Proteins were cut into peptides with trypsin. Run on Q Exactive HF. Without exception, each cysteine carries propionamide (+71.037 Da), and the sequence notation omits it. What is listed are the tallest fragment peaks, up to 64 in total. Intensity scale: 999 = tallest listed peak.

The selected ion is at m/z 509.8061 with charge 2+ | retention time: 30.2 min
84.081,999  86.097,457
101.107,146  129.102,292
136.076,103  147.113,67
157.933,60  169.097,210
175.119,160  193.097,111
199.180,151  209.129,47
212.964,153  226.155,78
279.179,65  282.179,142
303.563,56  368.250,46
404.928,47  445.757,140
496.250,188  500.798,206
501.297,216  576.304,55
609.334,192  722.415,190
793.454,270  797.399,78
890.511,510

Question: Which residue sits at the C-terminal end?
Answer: That is arginine (R).

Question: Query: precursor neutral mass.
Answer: Mass (neutral) 1017.598 Da, computed as (m/z − 1.00728) × 2.

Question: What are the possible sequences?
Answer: KPALIYGTR
Probability correct: 0.99

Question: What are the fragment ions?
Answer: 175.12 y1, 496.25 y4, 609.33 y5, 722.42 y6, 793.45 y7, 890.51 y8, 445.76 y8^2+, 226.16 b2, 209.13 b2-NH3, 279.18 b3-H2O, 101.11 a1, 500.80 parent-H2O^2+, 169.10 internal PA, 282.18 internal PAL, 84.08 immonium K-NH3, 86.10 immonium L/I, 136.08 immonium Y, 501.30 parent-H2O^2+ iso1

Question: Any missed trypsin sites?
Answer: No missed sites.

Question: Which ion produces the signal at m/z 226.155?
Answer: m/z 226.155: b2, the first 2 residues (KP), charge 1+.

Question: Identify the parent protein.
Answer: Carnosine dipeptidase 1 (CNDP1, F1MWP9), residues 236 to 244.